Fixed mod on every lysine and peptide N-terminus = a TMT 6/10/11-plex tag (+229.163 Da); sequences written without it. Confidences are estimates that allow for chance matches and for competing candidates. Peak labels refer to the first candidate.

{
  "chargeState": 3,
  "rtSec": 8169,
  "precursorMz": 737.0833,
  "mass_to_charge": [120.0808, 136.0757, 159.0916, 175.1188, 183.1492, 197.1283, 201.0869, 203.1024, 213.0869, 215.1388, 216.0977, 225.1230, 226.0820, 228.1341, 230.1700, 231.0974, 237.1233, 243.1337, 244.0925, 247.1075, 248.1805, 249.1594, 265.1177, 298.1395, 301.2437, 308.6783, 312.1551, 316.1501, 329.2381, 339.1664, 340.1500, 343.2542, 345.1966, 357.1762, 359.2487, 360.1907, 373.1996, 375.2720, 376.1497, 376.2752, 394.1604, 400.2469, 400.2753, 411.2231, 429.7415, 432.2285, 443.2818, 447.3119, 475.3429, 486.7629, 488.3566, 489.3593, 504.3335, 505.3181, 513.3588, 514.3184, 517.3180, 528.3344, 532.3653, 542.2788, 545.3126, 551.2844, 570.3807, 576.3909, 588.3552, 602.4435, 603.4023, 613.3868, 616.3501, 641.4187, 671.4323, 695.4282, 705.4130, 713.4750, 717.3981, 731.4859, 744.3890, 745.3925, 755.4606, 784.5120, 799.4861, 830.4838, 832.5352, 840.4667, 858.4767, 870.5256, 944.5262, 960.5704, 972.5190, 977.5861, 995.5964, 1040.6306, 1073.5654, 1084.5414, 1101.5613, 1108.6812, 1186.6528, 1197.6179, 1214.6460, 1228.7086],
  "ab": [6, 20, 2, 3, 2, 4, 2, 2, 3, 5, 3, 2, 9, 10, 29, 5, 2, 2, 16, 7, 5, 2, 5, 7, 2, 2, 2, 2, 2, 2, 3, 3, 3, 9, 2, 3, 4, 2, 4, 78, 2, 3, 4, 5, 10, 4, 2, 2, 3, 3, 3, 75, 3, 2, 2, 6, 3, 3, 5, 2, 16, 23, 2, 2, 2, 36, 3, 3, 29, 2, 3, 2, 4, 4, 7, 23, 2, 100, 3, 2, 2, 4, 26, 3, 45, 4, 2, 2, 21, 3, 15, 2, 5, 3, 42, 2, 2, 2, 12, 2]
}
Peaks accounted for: 376.2752 is y1 +K, 489.3593 is y2 +I, 602.4435 is y3 +I, 731.4859 is y4 +E, 832.5352 is y5 +T, 995.5964 is y6 +Y, 1108.6812 is y7 +L, 345.1966 is b1 +D, 432.2285 is b2 +S, 545.3126 is b3 +L, 616.3501 is b4 +A, 745.3925 is b5 +E, 858.4767 is b6 +I, 972.5190 is b7 +N, 1101.5613 is b8 +E, 1214.6460 is b9 +L, 359.2487 is y1-NH3, 713.4750 is y4-H2O, 977.5861 is y6-H2O, 840.4667 is b6-H2O, 1084.5414 is b8-NH3, 1197.6179 is b9-NH3, 517.3180 is a3, 588.3552 is a4, 717.3981 is a5, 830.4838 is a6, 944.5262 is a7, 1073.5654 is a8, 1186.6528 is a9, 201.0869 is int AE, 203.1024 is int TE-CO, 213.0869 is int TE-H2O, 215.1388 is int EI-CO, 216.0977 is int NE-CO, 225.1230 is int EI-H2O, 226.0820 is int NE-H2O, 228.1341 is int IN, 231.0974 is int TE, 237.1233 is int YT-CO, 243.1337 is int EI, 244.0925 is int NE, 247.1075 is int YT-H2O, 265.1177 is int YT, 339.1664 is int EIN-H2O, 357.1762 is int EIN, 376.1497 is int YTE-H2O, 394.1604 is int YTE, 136.0757 is imm. Y, 230.1700 is whole tag
Putative peptide: DSLAEINELYTEIIK
Assignment confidence: 0.99
Modifications: only the fixed ones | Molecular formula: C94[13C]8H167N19[15N]2O32 | Monoisotopic mass: 2208.2295 Da | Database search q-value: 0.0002 | Species: Drosophila melanogaster | Observed mass: 2208.228 Da

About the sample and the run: Organism of origin: Drosophila melanogaster. Digestion: trypsin. Spectra were recorded on Orbitrap Fusion using HCD fragmentation.